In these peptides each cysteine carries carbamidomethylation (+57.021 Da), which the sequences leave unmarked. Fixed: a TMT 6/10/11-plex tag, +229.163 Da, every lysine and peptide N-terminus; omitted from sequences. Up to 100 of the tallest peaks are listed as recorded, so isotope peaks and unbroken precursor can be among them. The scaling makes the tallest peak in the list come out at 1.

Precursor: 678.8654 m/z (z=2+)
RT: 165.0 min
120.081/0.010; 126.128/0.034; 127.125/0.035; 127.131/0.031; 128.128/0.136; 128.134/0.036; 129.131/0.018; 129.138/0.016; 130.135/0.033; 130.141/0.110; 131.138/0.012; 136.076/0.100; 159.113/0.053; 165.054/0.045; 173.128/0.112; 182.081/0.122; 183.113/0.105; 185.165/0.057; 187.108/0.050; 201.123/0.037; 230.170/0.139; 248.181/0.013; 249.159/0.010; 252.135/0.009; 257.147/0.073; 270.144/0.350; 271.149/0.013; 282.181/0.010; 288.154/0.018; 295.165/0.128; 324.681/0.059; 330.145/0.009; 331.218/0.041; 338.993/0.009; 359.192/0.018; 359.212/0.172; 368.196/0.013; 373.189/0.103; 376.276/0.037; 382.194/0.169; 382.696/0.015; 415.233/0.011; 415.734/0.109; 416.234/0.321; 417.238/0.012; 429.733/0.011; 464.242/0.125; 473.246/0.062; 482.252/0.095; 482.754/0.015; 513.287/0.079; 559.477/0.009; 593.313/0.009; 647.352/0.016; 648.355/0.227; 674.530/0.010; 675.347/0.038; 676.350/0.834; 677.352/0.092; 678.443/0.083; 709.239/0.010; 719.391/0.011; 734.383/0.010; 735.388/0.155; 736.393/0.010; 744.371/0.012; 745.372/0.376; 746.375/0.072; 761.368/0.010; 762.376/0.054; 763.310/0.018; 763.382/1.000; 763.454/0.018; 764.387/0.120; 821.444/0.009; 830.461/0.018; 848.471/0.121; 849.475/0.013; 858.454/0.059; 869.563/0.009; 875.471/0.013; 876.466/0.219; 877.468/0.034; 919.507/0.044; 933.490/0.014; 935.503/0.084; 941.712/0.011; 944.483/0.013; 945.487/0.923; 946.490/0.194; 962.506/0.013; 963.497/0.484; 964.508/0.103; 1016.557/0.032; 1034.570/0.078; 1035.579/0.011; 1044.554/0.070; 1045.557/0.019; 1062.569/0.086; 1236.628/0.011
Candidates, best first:
* EGPYSISVLY: almost certain, 99%
Modified residues: only the fixed ones
Molecular formula: C61[13C]4H98N11[15N]O19
Error: -1.0 ppm
Bonds covered: 9 of 9
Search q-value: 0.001
Source protein: Filamin-A (FLNA, P21333)
Location: 1516-1525
Observed mass: 1355.716 Da
Specificity: one end was not made by the enzyme
Order not shown by the fragments: none
What each peak is:
763.382,b5
945.487,b7-H2O
676.350,b4
963.497,b7
745.372,b5-H2O
270.144,internal-SIS-H2O
416.234,b2
648.355,a4
876.466,b6
946.490,b7-H2O M+1
359.212,b1
735.388,a5
230.170,tag ion
128.128,tag reporter
295.165,y2
182.081,y1
848.471,a6
764.387,b5 M+1
173.128,internal-SI-CO
130.141,tag reporter
183.113,internal-SI-H2O
964.508,b7 M+1
136.076,Imm-Y
677.352,b4 M+1
1062.569,b8
935.503,a7
513.287,b3
1034.570,a8
746.375,b5-H2O M+1
1044.554,b8-H2O
858.454,b6-H2O
159.113,internal-SV-CO
187.108,internal-SV
331.218,a1
201.123,internal-SI
128.134,tag reporter
127.125,tag reporter
126.128,tag reporter
877.468,b6 M+1
130.135,tag reporter
127.131,tag reporter
1045.557,b8-H2O M+1
129.131,tag reporter
288.154,internal-SIS
129.138,tag reporter
271.149,internal-SIS-H2O M+1
849.475,a6 M+1
417.238,b2 M+1
131.138,tag reporter
1035.579,a8 M+1
736.393,a5 M+1

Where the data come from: Sample from Homo sapiens. Conditions of this sample: material: lung tissue; clinical group: never-smoker lung adenocarcinoma without EGFR or ALK alteration; extract: tryptic peptides, high-pH reversed-phase fraction, global proteome; fraction: 10. The enzyme used for digestion was trypsin. Run on Q Exactive, fragmented with HCD.